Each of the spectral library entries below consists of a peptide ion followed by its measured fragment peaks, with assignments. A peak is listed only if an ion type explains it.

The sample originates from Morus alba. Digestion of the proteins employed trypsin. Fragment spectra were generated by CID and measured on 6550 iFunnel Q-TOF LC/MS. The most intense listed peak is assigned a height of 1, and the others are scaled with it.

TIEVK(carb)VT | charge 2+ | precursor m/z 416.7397
72.0807 <0.229> [Imm-V]
86.0952 <0.444> [Imm-L/I]
120.0646 <1.000> [y1]
187.1427 <0.539> [a2]
201.1229 <0.125> [y2-H2O]
215.1389 <0.318> [b2]
219.1343 <0.065> [y2]
344.1794 <0.058> [b3]
390.2354 <0.071> [y3]
471.2899 <0.059> [y4-H2O]
499.2834 <0.060> [internal EVK(carb)V]
597.3283 <0.193> [b5-NH3]
614.3414 <0.069> [b5]
696.3927 <0.065> [b6-NH3]
Est. probability: 90%